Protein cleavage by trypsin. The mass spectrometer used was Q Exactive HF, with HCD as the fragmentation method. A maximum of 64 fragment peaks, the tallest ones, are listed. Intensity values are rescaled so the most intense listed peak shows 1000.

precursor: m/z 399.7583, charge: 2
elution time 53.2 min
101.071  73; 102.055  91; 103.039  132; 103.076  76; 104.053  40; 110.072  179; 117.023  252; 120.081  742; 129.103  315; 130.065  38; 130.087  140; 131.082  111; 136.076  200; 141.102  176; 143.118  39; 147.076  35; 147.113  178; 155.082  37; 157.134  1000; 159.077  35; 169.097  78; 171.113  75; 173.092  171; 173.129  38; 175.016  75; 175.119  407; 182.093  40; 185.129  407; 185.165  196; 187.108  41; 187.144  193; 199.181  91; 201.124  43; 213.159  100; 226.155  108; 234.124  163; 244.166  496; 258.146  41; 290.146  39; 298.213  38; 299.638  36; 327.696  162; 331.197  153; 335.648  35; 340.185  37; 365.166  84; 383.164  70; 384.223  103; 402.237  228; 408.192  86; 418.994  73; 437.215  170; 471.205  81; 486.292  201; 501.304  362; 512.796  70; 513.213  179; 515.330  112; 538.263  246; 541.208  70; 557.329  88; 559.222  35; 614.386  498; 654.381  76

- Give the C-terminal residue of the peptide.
  K (lysine).

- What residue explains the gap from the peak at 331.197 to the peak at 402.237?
  The gap amounts to 71.040; the matching residue is alanine (A) at residue mass 71.037.

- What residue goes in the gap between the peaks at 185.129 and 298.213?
  They sit 113.084 apart, and that matches leucine or isoleucine (L/I) (residue mass 113.084).

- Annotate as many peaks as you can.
  * 147.113 = y1 +K
* 244.166 = y2 +P
* 331.197 = y3 +S
* 402.237 = y4 +A
* 501.304 = y5 +V
* 614.386 = y6 +L
* 185.129 = b2 +AL
* 298.213 = b3 +L
* 129.103 = y1-H2O
* 130.087 = y1-NH3
* 226.155 = y2-H2O
* 384.223 = y4-H2O
* 157.134 = a2
* 258.146 = internal-VAS

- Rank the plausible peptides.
  ALLVASPK
Conf.: 0.99

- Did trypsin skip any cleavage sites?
  The peptide contains none.